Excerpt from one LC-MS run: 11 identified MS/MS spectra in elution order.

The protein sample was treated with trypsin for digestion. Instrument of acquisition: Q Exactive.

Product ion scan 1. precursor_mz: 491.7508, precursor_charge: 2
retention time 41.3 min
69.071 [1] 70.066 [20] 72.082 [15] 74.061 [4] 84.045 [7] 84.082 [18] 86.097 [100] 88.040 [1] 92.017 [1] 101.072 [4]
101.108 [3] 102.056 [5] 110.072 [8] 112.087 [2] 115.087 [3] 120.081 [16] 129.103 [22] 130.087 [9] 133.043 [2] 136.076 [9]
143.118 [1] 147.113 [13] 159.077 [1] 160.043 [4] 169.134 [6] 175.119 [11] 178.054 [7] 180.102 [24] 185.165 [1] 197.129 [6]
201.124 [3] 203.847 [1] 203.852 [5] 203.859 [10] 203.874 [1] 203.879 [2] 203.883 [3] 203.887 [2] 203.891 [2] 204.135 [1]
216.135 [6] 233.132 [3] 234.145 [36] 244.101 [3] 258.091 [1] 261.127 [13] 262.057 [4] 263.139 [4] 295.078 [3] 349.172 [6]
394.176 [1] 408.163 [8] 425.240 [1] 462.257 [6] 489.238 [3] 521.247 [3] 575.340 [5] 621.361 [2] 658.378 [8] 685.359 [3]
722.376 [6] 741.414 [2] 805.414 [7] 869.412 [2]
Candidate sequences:
#1 IM(ox)M(ox)ILDSK (99%)
Matched peaks: 84.08 immonium K-17 | 86.10 immonium L/I | 88.04 immonium D | 101.11 immonium K | 129.10 y(1)-18 | 130.09 y(1)-17 | 147.11 y(1) | 197.13 b(2)-64 | 216.14 y(2)-18 | 233.13 a(2) | 234.15 y(2) | 261.13 b(2) | 295.08 internal-M(ox)M(ox) | 349.17 y(3) | 408.16 b(3) | 462.26 y(4) | 489.24 internal-M(ox)ILD | 521.25 b(4) | 575.34 y(5) | 658.38 y(6)-64 | 685.36 b(6)-64 | 722.38 y(6) | 805.41 y(7)-64 | 869.41 y(7)

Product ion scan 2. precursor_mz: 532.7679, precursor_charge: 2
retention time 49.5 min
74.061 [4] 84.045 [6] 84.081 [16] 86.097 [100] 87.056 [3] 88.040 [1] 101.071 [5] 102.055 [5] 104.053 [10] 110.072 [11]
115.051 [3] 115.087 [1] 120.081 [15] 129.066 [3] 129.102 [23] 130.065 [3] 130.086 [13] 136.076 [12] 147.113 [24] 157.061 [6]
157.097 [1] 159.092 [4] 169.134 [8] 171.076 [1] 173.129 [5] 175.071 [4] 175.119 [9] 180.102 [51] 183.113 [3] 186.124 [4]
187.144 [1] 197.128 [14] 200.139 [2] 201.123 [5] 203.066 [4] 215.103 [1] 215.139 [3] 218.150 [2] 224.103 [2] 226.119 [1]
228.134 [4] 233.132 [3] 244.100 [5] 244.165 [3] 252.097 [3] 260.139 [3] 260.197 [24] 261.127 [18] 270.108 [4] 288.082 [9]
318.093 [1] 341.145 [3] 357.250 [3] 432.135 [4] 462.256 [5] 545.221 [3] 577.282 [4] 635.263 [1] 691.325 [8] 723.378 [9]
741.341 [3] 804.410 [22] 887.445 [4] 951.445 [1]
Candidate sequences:
#1 LM(ox)LNDSDLK (99%)
Matched peaks: 84.08 immonium K-17 | 86.10 immonium L/I | 87.06 immonium N | 88.04 immonium D | 104.05 immonium M | 129.10 y(1)-18 | 130.09 y(1)-17 | 147.11 y(1) | 175.07 internal-DS-28 | 197.13 b(2)-64 | 200.14 internal-LN-28 | 203.07 internal-DS | 228.13 internal-LN | 233.13 a(2) | 260.20 y(2) | 261.13 b(2) | 318.09 internal-DSD | 432.14 internal-NDSD | 462.26 y(4) | 577.28 y(5) | 691.33 y(6) | 741.34 b(7)-64 | 804.41 y(7) | 887.45 y(8)-64 | 951.45 y(8)

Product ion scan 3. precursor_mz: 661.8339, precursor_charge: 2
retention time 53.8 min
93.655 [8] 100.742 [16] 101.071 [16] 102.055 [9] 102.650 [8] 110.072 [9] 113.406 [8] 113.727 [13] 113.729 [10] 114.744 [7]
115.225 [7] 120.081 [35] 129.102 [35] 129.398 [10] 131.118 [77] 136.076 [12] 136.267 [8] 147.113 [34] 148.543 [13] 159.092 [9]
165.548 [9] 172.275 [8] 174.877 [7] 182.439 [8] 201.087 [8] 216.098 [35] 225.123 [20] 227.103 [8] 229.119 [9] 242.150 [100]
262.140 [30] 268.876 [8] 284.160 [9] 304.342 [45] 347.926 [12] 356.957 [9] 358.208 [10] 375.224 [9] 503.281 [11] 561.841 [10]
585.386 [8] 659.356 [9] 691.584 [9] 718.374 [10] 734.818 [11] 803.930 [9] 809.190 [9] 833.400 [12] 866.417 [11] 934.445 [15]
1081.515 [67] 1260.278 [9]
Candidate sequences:
#1 IQFTDNTGALDK (99%)
Matched peaks: 101.07 immonium Q | 120.08 immonium F | 129.10 y(1)-18 | 147.11 y(1) | 225.12 b(2)-17 | 242.15 b(2) | 262.14 y(2) | 375.22 y(3) | 503.28 y(5) | 718.37 y(7) | 833.40 y(8) | 934.45 y(9) | 1081.52 y(10)

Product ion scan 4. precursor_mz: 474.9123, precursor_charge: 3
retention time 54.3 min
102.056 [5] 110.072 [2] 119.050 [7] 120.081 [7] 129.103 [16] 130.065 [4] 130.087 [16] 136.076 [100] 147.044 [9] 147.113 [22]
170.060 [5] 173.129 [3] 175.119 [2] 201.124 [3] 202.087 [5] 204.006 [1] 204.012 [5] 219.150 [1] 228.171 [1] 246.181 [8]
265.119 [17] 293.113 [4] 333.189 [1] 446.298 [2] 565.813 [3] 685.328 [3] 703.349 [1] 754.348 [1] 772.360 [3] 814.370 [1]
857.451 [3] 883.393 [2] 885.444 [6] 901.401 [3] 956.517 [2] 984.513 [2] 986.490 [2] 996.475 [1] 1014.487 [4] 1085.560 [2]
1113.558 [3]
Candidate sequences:
#1 YEGNRDLESLVK (90%)
Matched peaks: 102.06 immonium E | 129.10 y(1)-18 | 130.09 y(1)-17 | 136.08 immonium Y | 147.11 y(1) | 173.13 internal-SL-28 | 201.12 internal-SL | 228.17 y(2)-18 | 246.18 y(2) | 265.12 a(2) | 293.11 b(2) | 446.30 y(4) | 565.81 y(10)(2+)

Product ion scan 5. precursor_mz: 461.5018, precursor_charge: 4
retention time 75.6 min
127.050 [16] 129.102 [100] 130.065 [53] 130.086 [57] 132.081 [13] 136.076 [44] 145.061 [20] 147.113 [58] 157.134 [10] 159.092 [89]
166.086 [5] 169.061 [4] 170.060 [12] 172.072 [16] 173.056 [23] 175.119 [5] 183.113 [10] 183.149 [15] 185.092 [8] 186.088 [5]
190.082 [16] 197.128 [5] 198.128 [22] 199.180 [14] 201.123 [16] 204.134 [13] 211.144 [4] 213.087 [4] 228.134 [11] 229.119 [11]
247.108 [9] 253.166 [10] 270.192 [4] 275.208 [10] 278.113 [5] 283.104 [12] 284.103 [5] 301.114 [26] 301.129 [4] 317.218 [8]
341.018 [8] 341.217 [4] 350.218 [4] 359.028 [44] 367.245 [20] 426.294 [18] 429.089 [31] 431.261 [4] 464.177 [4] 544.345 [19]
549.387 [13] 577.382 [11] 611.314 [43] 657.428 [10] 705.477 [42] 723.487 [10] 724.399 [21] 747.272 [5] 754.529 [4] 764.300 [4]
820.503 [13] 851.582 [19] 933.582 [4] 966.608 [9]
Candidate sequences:
#1 DGQYNWLDPLRPIKK (99%)
Matched peaks: 129.10 y(1)-18 | 130.09 y(1)-17 | 136.08 immonium Y | 145.06 a(2) | 147.11 y(1) | 159.09 immonium W | 173.06 b(2) | 275.21 y(2) | 283.10 b(3)-18 | 301.11 b(3) | 367.25 internal-PLR | 426.29 y(7)(2+) | 464.18 b(4) | 577.38 internal-PLRPI | 705.48 internal-PLRPIK | 747.27 b(6)-17 | 754.53 y(6) | 764.30 b(6) | 851.58 y(7) | 966.61 y(8)

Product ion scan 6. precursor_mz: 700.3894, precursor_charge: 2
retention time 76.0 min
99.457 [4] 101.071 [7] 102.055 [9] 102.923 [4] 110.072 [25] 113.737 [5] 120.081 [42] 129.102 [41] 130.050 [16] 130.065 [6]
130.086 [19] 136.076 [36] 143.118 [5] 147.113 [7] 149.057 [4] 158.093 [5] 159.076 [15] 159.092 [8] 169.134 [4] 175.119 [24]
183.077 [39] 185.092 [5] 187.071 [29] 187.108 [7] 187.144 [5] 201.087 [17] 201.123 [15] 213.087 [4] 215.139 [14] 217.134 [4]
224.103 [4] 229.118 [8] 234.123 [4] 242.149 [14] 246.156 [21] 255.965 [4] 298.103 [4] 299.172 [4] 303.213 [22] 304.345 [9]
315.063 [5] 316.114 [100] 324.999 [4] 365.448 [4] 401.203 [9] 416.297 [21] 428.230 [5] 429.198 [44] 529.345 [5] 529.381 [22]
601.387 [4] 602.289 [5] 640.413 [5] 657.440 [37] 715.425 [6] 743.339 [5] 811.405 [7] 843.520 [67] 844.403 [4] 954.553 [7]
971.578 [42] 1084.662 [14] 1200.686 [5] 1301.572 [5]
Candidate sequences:
#1 (ac)-SADLQWQILRK (99%)
Matched peaks: 101.07 immonium Q | 102.06 a(1) | 129.10 y(1)-18 | 130.05 b(1) | 130.09 y(1)-17 | 147.11 y(1) | 159.08 internal-AD-28 | 159.09 immonium W | 183.08 b(2)-18 | 187.07 internal-AD | 201.09 b(2) | 201.12 internal-DL-28 | 229.12 internal-DL | 242.15 internal-LQ | 298.10 b(3)-18 | 303.21 y(2) | 316.11 b(3) | 401.20 a(4) | 416.30 y(3) | 428.23 internal-LQW | 429.20 b(4) | 529.38 y(4) | 640.41 y(5)-17 | 657.44 y(5) | 743.34 b(6) | 843.52 y(6) | 954.55 y(7)-17 | 971.58 y(7) | 1084.66 y(8)

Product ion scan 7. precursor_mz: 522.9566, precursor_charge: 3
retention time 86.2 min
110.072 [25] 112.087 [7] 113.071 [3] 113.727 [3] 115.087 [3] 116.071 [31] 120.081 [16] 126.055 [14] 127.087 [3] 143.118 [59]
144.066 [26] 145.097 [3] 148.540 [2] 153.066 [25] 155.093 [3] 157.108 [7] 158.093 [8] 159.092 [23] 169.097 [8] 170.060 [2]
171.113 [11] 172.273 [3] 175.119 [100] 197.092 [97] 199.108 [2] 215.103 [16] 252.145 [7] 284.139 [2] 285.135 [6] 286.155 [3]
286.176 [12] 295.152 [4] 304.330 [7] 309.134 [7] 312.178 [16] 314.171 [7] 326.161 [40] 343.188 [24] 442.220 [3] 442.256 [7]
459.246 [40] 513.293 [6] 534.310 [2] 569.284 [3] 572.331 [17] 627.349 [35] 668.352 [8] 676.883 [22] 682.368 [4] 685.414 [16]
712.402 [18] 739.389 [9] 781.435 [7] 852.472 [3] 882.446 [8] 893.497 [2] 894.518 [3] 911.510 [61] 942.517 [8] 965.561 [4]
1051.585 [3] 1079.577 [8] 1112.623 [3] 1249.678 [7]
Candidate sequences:
#1 (ac)-TAVWRPELLFHR (99%)
Matched peaks: 110.07 immonium H | 112.09 immonium R-17 | 116.07 a(1) | 120.08 immonium F | 143.12 internal-AV-28 | 144.07 b(1) | 157.11 y(1)-18 | 158.09 y(1)-17 | 159.09 immonium W | 171.11 internal-AV | 175.12 y(1) | 197.09 b(2)-18 | 215.10 b(2) | 285.14 internal-FH | 286.16 internal-VW | 286.18 a(3) | 295.15 y(2)-17 | 312.18 y(2) | 314.17 b(3) | 343.19 internal-WR | 442.22 y(3)-17 | 442.26 internal-VWR | 459.25 y(3) | 513.29 internal-AVWR | 534.31 y(8)(2+) | 569.28 internal-WRPE | 572.33 y(4) | 627.35 y(9)(2+) | 676.88 y(10)(2+) | 685.41 y(5) | 712.40 y(11)(2+) | 882.45 b(7) | 893.50 y(7)-18 | 911.51 y(7)

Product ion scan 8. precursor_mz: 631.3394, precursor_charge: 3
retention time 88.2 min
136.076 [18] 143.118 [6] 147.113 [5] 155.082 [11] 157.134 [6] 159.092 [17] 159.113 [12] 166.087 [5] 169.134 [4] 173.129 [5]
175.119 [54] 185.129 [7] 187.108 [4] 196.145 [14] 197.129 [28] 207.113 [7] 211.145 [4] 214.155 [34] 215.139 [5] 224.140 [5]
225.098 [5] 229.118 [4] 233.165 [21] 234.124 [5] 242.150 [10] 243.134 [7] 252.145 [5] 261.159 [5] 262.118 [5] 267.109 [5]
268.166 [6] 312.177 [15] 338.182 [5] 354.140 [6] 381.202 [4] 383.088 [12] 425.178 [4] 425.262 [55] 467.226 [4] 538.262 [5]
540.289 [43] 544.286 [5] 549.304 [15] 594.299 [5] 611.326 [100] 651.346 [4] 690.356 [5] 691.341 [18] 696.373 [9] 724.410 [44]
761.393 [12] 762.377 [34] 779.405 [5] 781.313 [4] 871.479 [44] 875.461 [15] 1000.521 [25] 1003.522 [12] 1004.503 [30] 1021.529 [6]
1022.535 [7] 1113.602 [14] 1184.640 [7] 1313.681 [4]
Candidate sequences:
#1 QILSHEALEFLADLHR (99%)
Matched peaks: 157.13 internal-AL-28 | 175.12 y(1) | 185.13 internal-AL | 214.16 a(2) | 215.14 internal-LE-28 | 224.14 b(2)-18 | 225.10 internal-SH | 229.12 internal-DL | 233.17 internal-FL-28 | 242.15 b(2) | 243.13 internal-LE | 261.16 internal-FL | 267.11 internal-HE | 312.18 y(2) | 338.18 internal-LSH | 354.14 internal-SHE | 381.20 b(7)-18(2+) | 425.18 internal-SHEA | 425.26 y(3) | 467.23 internal-LSHE | 540.29 y(4) | 594.30 y(5)-17 | 611.33 y(5) | 690.36 b(6)-18 | 691.34 b(6)-17 | 724.41 y(6) | 761.39 b(7)-18 | 762.38 b(7)-17 | 779.41 b(7) | 871.48 y(7) | 875.46 b(8)-17 | 1000.52 y(8) | 1003.52 b(9)-18 | 1004.50 b(9)-17 | 1021.53 b(9) | 1022.54 b(9)+i | 1113.60 y(9) | 1184.64 y(10) | 1313.68 y(11)

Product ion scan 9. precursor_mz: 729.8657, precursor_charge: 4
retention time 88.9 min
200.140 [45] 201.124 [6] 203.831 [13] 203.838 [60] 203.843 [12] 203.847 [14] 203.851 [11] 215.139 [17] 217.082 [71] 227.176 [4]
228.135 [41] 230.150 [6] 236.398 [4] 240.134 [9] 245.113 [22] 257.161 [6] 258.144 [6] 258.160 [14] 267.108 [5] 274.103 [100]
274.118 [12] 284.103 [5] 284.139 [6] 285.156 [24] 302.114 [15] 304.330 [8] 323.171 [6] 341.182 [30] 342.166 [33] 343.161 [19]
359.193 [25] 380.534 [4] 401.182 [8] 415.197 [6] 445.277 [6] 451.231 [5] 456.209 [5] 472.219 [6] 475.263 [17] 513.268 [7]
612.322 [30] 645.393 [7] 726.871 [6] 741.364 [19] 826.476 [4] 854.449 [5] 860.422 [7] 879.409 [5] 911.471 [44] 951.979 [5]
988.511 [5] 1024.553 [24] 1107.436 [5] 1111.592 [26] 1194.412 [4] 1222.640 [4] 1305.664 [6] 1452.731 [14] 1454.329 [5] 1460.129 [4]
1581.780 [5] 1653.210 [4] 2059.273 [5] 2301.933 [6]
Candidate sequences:
#1 TDGINLDWVALHEFGHSLGLEHSNVR (99%)
Matched peaks: 217.08 b(2) | 240.13 internal-SLG-18 | 257.16 y(2)-17 | 258.14 internal-SLG | 274.10 b(3) | 285.16 internal-GIN | 343.16 internal-NLD | 401.18 internal-DWV | 415.20 internal-LDW | 451.23 internal-ALHE | 472.22 internal-DWVA | 475.26 y(4) | 612.32 y(5) | 726.87 y(13)(2+) | 741.36 y(6) | 854.45 y(7) | 911.47 y(8) | 951.98 y(17)(2+) | 1024.55 y(9) | 1111.59 y(10) | 1305.66 y(12) | 1452.73 y(13) | 1581.78 y(14)

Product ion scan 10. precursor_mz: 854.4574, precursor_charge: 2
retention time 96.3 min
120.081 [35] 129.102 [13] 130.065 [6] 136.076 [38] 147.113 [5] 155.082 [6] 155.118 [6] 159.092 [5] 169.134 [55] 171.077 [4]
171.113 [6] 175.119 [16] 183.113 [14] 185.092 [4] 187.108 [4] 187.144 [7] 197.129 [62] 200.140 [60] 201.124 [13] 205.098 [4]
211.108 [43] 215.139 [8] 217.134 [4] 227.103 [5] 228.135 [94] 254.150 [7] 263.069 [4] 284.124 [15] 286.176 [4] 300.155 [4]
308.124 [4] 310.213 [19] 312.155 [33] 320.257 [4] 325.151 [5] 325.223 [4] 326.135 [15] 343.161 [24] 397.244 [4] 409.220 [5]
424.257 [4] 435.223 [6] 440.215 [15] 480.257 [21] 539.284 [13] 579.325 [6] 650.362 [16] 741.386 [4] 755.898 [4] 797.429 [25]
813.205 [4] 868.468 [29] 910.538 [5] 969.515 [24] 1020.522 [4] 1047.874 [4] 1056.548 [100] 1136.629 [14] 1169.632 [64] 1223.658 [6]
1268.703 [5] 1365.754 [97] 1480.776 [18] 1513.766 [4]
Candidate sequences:
#1 NLDPVISTAFAVAAYR (99%)
Matched peaks: 120.08 immonium F | 136.08 immonium Y | 169.13 internal-PV-28 | 171.11 internal-AV | 175.12 y(1) | 183.11 internal-IS-18 | 197.13 internal-PV | 200.14 a(2) | 201.12 internal-IS | 211.11 b(2)-17 | 228.14 b(2) | 310.21 internal-PVI | 312.16 internal-DPV | 325.15 b(3)-18 | 326.14 b(3)-17 | 343.16 b(3) | 397.24 internal-PVIS | 409.22 y(3) | 440.22 b(4) | 480.26 y(4) | 539.28 b(5) | 579.33 y(5) | 650.36 y(6) | 797.43 y(7) | 868.47 y(8) | 969.52 y(9) | 1056.55 y(10) | 1169.63 y(11) | 1268.70 y(12) | 1365.75 y(13) | 1480.78 y(14)

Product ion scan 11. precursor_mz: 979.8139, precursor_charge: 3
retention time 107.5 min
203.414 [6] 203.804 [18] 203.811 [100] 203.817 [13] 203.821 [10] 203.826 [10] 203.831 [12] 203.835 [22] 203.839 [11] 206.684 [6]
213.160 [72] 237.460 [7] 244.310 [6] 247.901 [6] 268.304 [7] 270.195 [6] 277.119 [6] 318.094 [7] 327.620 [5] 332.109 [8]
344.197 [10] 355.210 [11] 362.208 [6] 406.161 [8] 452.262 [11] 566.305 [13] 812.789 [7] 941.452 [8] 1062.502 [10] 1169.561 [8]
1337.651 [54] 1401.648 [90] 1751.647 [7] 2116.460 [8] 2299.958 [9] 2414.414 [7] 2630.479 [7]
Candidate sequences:
#1 LVLSDEFEEFLTIPAYEM(ox)LDNPHAK (90%)
Matched peaks: 213.16 b(2) | 332.11 internal-SDE | 344.20 internal-FLT-18 | 355.21 y(3) | 362.21 internal-FLT | 406.16 internal-EFE | 452.26 y(4) | 566.31 y(5) | 941.45 y(8) | 1062.50 b(9) | 1169.56 y(10)-64 | 1337.65 y(12)-64 | 1401.65 y(12)